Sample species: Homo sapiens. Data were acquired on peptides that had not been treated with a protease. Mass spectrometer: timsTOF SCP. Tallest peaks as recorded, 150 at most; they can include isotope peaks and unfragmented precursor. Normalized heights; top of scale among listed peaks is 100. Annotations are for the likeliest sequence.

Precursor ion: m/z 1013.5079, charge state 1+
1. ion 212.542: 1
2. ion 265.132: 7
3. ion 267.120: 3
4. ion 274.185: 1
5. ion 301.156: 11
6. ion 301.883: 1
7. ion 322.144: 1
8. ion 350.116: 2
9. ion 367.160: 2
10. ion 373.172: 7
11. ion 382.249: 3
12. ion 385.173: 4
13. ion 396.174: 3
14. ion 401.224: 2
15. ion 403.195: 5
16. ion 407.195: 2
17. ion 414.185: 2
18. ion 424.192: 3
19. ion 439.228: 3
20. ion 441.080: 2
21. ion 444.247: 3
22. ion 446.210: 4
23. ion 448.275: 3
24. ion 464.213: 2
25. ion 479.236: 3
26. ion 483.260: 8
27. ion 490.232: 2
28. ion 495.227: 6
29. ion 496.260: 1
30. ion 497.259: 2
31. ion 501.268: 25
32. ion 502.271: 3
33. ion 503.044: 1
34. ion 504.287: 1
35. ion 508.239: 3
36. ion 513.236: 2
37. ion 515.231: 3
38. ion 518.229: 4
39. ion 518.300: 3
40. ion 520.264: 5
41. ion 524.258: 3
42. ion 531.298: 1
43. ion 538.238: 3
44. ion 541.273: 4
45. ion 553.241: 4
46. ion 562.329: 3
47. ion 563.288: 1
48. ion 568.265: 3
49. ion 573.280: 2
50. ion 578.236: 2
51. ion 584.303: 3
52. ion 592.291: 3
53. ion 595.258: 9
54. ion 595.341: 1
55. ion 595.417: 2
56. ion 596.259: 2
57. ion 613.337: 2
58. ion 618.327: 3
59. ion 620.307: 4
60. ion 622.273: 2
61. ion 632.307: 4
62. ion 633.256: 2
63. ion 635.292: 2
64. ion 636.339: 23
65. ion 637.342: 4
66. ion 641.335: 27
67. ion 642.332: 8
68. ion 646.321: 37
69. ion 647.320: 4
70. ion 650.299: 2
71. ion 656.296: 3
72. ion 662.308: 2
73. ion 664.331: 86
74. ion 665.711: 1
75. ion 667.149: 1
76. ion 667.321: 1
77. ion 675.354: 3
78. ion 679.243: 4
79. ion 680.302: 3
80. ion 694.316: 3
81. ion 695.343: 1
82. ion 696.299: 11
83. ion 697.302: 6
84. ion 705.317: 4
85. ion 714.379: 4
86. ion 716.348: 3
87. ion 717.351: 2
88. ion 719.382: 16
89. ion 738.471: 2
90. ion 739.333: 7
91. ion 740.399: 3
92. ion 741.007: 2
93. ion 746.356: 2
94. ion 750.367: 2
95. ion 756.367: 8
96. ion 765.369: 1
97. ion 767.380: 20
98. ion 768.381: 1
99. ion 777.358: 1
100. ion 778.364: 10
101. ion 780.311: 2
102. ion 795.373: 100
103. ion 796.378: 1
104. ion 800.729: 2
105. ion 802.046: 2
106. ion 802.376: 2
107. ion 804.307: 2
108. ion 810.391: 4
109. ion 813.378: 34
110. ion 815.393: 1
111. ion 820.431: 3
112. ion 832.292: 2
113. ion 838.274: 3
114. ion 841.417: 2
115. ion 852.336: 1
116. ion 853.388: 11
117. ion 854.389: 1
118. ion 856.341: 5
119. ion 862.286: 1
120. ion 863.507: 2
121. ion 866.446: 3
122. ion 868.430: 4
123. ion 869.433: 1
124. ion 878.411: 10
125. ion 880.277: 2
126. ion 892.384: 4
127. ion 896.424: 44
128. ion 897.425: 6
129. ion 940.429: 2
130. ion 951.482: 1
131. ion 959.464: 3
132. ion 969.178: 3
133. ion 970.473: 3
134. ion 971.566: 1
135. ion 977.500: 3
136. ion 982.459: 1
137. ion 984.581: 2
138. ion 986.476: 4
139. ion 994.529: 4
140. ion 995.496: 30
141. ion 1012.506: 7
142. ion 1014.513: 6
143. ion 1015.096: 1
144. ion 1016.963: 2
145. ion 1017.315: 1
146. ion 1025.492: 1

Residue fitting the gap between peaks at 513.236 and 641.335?
Between the peaks lies a gap of 128.099, matching lysine (K), for which the residue mass is 128.095.

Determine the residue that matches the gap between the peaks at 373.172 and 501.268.
That is a gap of 128.096, so it matches lysine (K) (residue mass 128.095).

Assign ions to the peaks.
b7 = 795.373, b6 = 664.331, b8 = 896.424, b6-H2O = 646.321, y7 = 813.378, prec-H2O = 995.496, y5 = 641.335, b5 = 501.268, a6 = 636.339, a7 = 767.380, internal GDK = 301.156, b8-H2O = 878.411, b5-H2O = 483.260, y5 iso1 = 642.332, y6 = 756.367, b4 = 373.172, y6-NH3 = 739.333, b8 iso1 = 897.425, y4-H2O = 495.227, a6 iso1 = 637.342, b6-H2O iso1 = 647.320, a8 = 868.430, b5 iso1 = 502.271, internal DKYM = 538.238, internal KYMT = 524.258, internal DKY = 407.195, y4 = 513.236, internal GDKY = 464.213, b7-H2O = 777.358, a7 iso1 = 768.381, a8 iso1 = 869.433, b7 iso1 = 796.378

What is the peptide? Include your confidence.
TVGDKYMTV (secure)

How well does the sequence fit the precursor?
Theory gives m/z 1013.4972; the error is then +10.5 ppm.

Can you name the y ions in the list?
y4, y5, y6 and y7.